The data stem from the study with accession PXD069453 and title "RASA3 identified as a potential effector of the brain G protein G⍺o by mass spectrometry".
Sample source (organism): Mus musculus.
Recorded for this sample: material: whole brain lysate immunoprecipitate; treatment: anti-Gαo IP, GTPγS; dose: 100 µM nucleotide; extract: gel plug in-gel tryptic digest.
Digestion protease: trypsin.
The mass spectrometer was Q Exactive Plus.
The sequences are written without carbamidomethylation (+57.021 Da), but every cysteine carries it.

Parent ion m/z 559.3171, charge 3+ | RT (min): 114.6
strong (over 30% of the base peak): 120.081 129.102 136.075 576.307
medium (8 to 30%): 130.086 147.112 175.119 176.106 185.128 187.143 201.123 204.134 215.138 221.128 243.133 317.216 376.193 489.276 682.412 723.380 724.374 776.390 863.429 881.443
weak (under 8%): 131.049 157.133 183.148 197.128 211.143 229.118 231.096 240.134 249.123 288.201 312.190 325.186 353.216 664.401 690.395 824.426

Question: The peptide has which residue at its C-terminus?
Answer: Arginine, written R.

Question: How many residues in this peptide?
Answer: The peptide is 15 residues long.

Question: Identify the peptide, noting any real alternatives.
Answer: LEKPLTIGTFSLNSR
Probability correct: 0.99

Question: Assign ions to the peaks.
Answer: 120.081 [immonium F] | 175.119 [y1] | 183.148 [int(PL-CO)] | 201.123 [int(SL)] | 211.143 [int(PL)] | 215.138 [a2] | 221.128 [int(TF-CO)] | 243.133 [b2] | 249.123 [int(TF)] | 312.190 [int(PLT)] | 353.216 [b3-H2O] | 376.193 [y3] | 489.276 [y4] | 576.307 [y5] | 664.401 [b6-H2O] | 682.412 [b6] | 723.380 [y6] | 824.426 [y7] | 863.429 [y8-H2O] | 881.443 [y8]

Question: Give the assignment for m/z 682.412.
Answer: The signal at m/z 682.412 is annotated b6: the first 6 residues (LEKPLT), charge 1+.

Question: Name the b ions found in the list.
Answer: b2 and b6.

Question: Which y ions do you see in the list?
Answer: y1, y3, y4, y5, y6, y7 and y8.

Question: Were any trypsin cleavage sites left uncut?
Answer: No, none.